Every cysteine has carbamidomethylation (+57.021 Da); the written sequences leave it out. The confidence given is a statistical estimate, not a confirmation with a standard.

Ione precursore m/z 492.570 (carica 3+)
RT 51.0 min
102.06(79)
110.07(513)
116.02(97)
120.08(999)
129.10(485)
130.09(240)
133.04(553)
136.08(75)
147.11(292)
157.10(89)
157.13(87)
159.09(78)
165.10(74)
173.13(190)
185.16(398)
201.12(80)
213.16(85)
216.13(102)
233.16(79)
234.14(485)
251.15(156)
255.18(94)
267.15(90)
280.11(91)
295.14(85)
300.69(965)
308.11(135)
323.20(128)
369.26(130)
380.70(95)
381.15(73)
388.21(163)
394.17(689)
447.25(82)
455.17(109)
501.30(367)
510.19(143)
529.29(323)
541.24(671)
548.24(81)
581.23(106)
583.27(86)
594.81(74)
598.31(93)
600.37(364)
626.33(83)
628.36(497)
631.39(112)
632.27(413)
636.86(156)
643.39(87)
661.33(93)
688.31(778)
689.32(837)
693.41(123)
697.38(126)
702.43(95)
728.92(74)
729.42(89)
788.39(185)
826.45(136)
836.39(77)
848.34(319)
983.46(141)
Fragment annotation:
| m/z | ion |
|---|---|
| 147.11 | y1 |
| 234.14 | y2 |
| 394.17 | y3 |
| 541.24 | y4 |
| 688.31 | y5 |
| 848.34 | y6 |
| 632.27 | y9^2 |
| 213.16 | b2 |
| 369.26 | b3 |
| 529.29 | b4 |
| 628.36 | b5 |
| 788.39 | b6 |
| 129.10 | y1-18 |
| 130.09 | y1-17 |
| 216.13 | y2-18 |
| 185.16 | a2 |
| 501.30 | a4 |
| 600.37 | a5 |
| 267.15 | internal-FF-28 |
| 280.11 | internal-CF-28 |
| 295.14 | internal-FF |
| 308.11 | internal-CF |
| 455.17 | internal-CFF |
| 120.08 | immonium F |
| 133.04 | immonium C(cam) |
Proposed peptides:
1. VLRCVCFFCSK	confident, 99%
Modifications: only the fixed ones | Molecular formula: C64H102N18O16S3 | Matched intensity: 60% | Protein match: DNA-directed RNA polymerase II subunit RPB1 (POLR2A, P24928) | Neutral mass: 1474.688 Da | Stretches of unproven order: V1-L2

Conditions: The sample material stems from Homo sapiens. Conditions of this sample: strain: U2OS; treatment: hydroxyurea; time: 24 h; extract: His10-SUMO-2 conjugate purification (denaturing). Proteins were proteolysed with trypsin. Precursor fragmentation: HCD.